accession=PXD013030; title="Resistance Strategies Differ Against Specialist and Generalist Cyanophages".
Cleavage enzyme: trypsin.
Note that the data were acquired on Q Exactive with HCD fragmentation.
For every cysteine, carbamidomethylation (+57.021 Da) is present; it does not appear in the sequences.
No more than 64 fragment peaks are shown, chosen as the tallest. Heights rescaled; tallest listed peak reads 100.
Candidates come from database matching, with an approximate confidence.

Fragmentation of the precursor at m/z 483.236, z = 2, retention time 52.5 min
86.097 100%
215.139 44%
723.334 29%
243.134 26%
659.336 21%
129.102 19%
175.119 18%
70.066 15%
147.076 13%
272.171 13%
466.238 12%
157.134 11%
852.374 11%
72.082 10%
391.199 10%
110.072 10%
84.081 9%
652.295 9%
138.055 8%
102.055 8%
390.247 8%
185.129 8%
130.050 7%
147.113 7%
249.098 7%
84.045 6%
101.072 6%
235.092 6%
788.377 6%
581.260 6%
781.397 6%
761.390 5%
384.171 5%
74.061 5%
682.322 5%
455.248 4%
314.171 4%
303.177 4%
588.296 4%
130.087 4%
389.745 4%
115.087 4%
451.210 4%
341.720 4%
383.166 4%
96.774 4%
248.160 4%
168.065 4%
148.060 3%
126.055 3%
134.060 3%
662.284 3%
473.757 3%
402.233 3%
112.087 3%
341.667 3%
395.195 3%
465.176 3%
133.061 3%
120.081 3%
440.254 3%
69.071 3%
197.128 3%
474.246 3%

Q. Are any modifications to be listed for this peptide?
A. Yes. What should be reported: oxidation on M7.

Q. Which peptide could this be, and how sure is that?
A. IEAADAM(+15.99)TK
Confidence: 0.99

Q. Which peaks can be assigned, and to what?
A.
74.061  Imm-T
84.045  Imm-E-H2O
84.081  Imm-K-NH3
86.097  Imm-L/I
102.055  Imm-E
129.102  y1-H2O+
130.087  y1-NH3+
147.113  y1+
215.139  a2+
243.134  b2+
248.160  y2+
314.171  b3+
395.195  y3+
402.233  y4-CH4SO+
581.260  y5+
588.296  y6-CH4SO+
652.295  y6+
659.336  y7-CH4SO+
723.334  y7+
788.377  y8-CH4SO+
852.374  y8+

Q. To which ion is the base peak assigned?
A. m/z 86.097 represents Imm-L/I, namely the immonium ion of leucine or isoleucine.